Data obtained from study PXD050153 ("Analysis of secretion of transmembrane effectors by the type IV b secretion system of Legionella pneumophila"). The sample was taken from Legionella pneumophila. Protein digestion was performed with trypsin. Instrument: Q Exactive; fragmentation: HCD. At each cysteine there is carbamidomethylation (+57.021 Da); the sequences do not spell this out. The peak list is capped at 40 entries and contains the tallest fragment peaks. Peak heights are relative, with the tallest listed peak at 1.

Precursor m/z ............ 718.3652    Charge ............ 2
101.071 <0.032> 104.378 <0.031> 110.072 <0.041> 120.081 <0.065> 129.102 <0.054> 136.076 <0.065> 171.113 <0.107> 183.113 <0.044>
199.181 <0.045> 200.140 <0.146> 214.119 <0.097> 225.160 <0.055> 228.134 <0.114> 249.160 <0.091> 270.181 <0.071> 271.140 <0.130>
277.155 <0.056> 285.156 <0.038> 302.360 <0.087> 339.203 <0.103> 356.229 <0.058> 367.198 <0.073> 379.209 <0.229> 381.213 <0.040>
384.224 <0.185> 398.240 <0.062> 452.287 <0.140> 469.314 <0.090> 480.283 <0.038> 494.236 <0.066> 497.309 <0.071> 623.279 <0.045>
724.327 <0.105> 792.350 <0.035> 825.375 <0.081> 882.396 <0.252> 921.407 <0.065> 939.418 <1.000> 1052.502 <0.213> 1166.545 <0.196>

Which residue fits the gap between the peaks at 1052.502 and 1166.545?
The two peaks differ by 114.043; this matches asparagine (N), residue mass 114.043.

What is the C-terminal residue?
F = phenylalanine.

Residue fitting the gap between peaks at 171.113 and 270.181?
A gap of 99.068 fits valine (V), residue mass 99.068.

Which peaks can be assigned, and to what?
120.081 immonium F, 171.113 b2, 200.140 NL-28 internal, 214.119 VN internal, 228.134 NL internal, 270.181 b3, 271.140 GVN internal, 285.156 NLG internal, 356.229 a4, 367.198 b4-17, 379.209 y3, 384.224 b4, 469.314 a5, 480.283 b5-17, 494.236 y4, 497.309 b5, 623.279 y5, 724.327 y6, 825.375 y7, 882.396 y8, 921.407 y9-18, 939.418 y9, 1052.502 y10, 1166.545 y11

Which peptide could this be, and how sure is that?
LGVNLGGTTEDGRF
ID confidence: 0.99

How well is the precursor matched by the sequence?
The calculated m/z comes out at 718.3624, for an error of +3.9 ppm.